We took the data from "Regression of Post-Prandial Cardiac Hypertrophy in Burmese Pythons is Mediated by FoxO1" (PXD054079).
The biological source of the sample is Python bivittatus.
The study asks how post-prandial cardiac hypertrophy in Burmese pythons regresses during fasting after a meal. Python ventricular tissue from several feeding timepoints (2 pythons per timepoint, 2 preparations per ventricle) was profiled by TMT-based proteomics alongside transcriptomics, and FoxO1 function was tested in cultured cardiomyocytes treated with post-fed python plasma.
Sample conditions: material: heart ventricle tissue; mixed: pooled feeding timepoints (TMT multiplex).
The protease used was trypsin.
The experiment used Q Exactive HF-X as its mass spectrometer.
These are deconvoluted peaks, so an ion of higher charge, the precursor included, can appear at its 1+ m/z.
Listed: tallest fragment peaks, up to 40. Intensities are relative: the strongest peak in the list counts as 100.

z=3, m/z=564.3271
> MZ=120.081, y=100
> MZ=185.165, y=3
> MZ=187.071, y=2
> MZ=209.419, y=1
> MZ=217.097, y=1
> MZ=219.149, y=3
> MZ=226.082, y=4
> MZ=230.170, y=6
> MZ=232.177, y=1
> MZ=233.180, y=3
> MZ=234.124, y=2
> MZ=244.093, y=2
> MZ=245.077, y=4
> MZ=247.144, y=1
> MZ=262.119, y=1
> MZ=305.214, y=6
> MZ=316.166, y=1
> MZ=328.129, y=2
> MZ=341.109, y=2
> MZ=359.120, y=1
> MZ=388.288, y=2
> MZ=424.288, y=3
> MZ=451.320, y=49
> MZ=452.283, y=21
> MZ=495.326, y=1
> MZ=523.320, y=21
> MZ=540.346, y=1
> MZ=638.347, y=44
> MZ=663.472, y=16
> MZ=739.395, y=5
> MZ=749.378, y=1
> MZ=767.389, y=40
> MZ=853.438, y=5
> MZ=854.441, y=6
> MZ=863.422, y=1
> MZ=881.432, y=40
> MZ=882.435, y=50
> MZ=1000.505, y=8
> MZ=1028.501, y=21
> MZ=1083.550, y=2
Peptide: [TMTpro]-FADENFVLK[TMTpro] (prob. 99%)
Formula: C67[13C]14H125N13[15N]4O21; Calculated mass: 1689.9587 Da; Matched intensity: 83%; Backbone bonds with an ion: 7 of 8; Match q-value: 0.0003; Protein match: Peptidyl-prolyl cis-trans isomerase (PPIA, A0A9F2QTF1); Species: Python bivittatus
Marked peaks:
mz,ion
120.08,immonium F
451.32,y1
638.35,b3
881.43,b5
767.39,b4
1028.50,b6
523.32,b2
452.28,b1
663.47,y3
1000.51,a6
305.21,whole tag
853.44,a5
739.40,a4
226.08,int. EN-H2O
245.08,int. DE
424.29,a1
219.15,int. FV-CO
234.12,int. NF-CO
244.09,int. EN
341.11,int. DEN-H2O
187.07,int. AD
359.12,int. DEN
749.38,b4-H2O
495.33,a2
863.42,b5-H2O
262.12,int. NF
247.14,int. FV